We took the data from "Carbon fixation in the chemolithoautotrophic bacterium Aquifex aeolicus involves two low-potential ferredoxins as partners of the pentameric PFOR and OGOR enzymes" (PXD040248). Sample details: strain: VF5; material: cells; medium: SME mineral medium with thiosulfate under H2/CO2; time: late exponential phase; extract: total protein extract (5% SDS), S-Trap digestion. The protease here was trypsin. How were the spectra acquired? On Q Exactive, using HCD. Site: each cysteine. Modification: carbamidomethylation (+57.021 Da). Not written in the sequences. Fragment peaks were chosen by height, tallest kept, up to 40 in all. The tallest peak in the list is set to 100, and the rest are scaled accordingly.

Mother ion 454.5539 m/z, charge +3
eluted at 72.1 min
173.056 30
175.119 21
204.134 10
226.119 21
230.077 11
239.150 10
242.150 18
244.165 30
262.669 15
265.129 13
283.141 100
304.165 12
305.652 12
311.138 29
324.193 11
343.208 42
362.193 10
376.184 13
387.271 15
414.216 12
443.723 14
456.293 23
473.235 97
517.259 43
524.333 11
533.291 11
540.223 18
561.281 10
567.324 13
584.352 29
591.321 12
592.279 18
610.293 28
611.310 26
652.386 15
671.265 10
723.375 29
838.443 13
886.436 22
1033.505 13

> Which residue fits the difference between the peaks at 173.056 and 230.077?
The match is glycine (G): gap 57.021, residue mass 57.021.

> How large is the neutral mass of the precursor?
It is 1360.640 Da, since (m/z − 1.00728) × 3 gives that value.

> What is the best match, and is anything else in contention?
GDGVFYLHPNDK [almost certain]

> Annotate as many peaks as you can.
| m/z | ion |
|---|---|
| 173.06 | b2 |
| 230.08 | b3 |
| 304.17 | int GVF |
| 305.65 | y5^2+ |
| 311.14 | b4-H2O |
| 362.19 | y6^2+ |
| 376.18 | y3 |
| 414.22 | int YLH |
| 443.72 | y7^2+ |
| 473.24 | y4 |
| 517.26 | y8^2+ |
| 561.28 | int FYLH |
| 592.28 | y5-H2O |
| 610.29 | y5 |
| 723.38 | y6 |
| 886.44 | y7 |
| 1033.51 | y8 |